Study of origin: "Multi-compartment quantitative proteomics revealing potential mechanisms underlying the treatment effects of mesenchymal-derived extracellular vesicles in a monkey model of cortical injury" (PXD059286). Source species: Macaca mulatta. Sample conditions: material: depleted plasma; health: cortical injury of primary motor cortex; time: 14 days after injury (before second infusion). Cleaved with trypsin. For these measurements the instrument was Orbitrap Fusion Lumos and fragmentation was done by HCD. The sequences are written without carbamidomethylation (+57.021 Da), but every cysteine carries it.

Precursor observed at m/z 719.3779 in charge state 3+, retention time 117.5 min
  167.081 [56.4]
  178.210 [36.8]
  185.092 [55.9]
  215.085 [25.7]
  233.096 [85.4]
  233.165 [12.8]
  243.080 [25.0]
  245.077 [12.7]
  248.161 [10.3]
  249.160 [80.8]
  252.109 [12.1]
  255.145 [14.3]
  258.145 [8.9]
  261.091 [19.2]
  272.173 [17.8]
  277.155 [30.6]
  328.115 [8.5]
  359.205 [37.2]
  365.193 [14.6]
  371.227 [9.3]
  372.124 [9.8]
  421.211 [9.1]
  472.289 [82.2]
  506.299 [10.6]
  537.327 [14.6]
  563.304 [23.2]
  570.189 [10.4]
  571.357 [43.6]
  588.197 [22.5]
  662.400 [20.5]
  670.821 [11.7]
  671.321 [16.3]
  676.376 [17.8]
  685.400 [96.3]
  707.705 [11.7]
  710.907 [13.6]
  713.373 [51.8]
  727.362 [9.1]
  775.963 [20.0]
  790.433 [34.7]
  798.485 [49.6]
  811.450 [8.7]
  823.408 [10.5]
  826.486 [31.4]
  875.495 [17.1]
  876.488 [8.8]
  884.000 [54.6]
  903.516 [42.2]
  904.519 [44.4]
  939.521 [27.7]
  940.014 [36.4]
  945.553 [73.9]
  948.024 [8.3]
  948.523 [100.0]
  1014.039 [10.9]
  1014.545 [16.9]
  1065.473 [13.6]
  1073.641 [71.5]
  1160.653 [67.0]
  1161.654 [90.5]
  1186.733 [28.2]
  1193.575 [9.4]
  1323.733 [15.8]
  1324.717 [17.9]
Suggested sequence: EMEDTLNHLKFLNVLSPR
P(correct): 99%
Formula: C95H154N26O29S
Mass error: +1.1 ppm
Backbone bonds with an ion: 15 of 17
Observed mass: 2155.112 Da
Order taken from the database: L6-N7, P17-R18
Identified fragments: 167.081 internal SP-H2O, 185.092 internal SP, 233.096 a2, 243.080 b2-H2O, 245.077 internal ED, 252.109 internal NH, 255.145 y2-NH3, 261.091 b2, 272.173 y2, 359.205 y3, 365.193 internal LNH, 372.124 b3-H2O, 472.289 y4, 537.327 y9^2, 571.357 y5, 588.197 b5-H2O, 662.400 y11^2, 670.821 b11-H2O^2, 671.321 b11-H2O^2+i, 685.400 y6, 710.907 y12-NH3^2, 713.373 prec-H2O^3, 727.362 b12-H2O^2, 775.963 y13^2, 798.485 y7, 826.486 y14^2, 875.495 y15-NH3^2, 884.000 y15^2, 939.521 y16-H2O^2, 940.014 y16-NH3^2, 945.553 y8, 948.523 y16^2, 1014.039 y17^2, 1014.545 y17^2+i, 1065.473 b9-H2O, 1073.641 y9, 1186.733 y10
Another precursor seems to contribute: IYSGILNLSDITK (2+), giving 248.161 y2, 277.155 b2, 421.211 b4, 563.304 y5, 790.433 y7, 903.516 y8, 1160.653 y11